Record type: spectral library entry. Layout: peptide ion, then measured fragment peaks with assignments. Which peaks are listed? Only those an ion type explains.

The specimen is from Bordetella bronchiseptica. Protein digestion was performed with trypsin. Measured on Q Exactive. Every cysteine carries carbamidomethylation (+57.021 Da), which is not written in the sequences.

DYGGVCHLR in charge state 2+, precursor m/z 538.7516
mz 110.072 intensity 12 assignment imm. H; mz 133.043 intensity 5 assignment imm. C(cam);
mz 136.076 intensity 42 assignment imm. Y; mz 175.119 intensity 26 assignment y1;
mz 251.103 intensity 100 assignment a2; mz 279.097 intensity 9 assignment b2;
mz 288.203 intensity 9 assignment y2; mz 298.098 intensity 6 assignment int CH;
mz 393.140 intensity 6 assignment b4; mz 399.705 intensity 5 assignment y7^2;
mz 425.263 intensity 13 assignment y3; mz 568.266 intensity 4 assignment y4-17;
mz 585.293 intensity 29 assignment y4; mz 684.363 intensity 6 assignment y5;
mz 741.386 intensity 13 assignment y6; mz 781.377 intensity 4 assignment y7-17;
mz 798.404 intensity 63 assignment y7
Match confidence: very strong

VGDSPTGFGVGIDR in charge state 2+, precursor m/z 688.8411
mz 120.081 intensity 51 assignment imm. F; mz 129.102 intensity 56 assignment a2;
mz 157.097 intensity 47 assignment b2; mz 158.092 intensity 10 assignment y1-17;
mz 171.113 intensity 25 assignment int GI; mz 175.071 intensity 12 assignment int DS-28;
mz 175.119 intensity 83 assignment y1; mz 181.097 intensity 13 assignment int PT-18;
mz 185.092 intensity 11 assignment int SP; mz 199.108 intensity 29 assignment int PT;
mz 203.066 intensity 26 assignment int DS; mz 256.128 intensity 12 assignment int PTG;
mz 260.087 intensity 23 assignment int GDS; mz 272.124 intensity 47 assignment b3;
mz 290.144 intensity 17 assignment y2; mz 341.144 intensity 12 assignment b4-18;
mz 359.156 intensity 18 assignment b4; mz 460.251 intensity 40 assignment y4;
mz 509.766 intensity 10 assignment y10^2; mz 616.340 intensity 78 assignment y6;
mz 763.409 intensity 21 assignment y7; mz 820.429 intensity 73 assignment y8;
mz 921.477 intensity 51 assignment y9; mz 1018.530 intensity 100 assignment y10;
mz 1105.557 intensity 15 assignment y11; mz 1277.598 intensity 15 assignment y13
Match confidence: very strong